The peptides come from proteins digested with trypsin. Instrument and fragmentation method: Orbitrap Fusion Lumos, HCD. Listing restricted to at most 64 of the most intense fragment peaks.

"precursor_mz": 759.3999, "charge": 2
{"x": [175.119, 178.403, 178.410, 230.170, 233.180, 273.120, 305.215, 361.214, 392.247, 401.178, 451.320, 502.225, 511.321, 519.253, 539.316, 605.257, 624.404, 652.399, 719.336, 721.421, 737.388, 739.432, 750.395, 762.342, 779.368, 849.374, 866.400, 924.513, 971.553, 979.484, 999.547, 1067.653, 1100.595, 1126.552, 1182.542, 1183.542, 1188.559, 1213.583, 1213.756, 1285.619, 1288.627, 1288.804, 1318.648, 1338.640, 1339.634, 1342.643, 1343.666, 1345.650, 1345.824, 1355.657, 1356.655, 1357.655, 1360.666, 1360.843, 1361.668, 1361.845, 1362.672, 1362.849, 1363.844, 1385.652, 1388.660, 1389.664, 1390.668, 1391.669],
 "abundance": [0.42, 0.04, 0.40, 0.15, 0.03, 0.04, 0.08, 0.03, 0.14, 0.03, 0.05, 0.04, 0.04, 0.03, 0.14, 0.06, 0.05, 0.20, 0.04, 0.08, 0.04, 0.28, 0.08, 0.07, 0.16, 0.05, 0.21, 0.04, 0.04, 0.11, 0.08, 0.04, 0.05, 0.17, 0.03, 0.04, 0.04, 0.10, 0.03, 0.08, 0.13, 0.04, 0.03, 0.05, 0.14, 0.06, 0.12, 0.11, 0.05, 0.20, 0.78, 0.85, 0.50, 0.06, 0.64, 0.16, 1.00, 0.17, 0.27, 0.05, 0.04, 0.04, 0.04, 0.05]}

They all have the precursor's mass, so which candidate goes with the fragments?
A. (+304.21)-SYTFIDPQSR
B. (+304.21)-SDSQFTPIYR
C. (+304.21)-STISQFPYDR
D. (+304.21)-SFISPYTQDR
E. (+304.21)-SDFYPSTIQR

Pick D, (+304.21)-SFISPYTQDR.

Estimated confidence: 99%
Peak labels: y1 = 175.119, b4 = 739.432, y7 = 866.400, b3 = 652.399, y9 = 1126.552, y6 = 779.368, b1 = 392.247, b2 = 539.316, y8 = 979.484, intact tag = 305.215, b4-H2O = 721.421, prec-H2O^2 = 750.395, b6 = 999.547, y6-NH3 = 762.342, int(PYTQD) = 605.257, y7-NH3 = 849.374, a3 = 624.404, b7 = 1100.595, y4-NH3 = 502.225, a2 = 511.321, y2-NH3 = 273.120, a6 = 971.553, y3-NH3 = 401.178, y4 = 519.253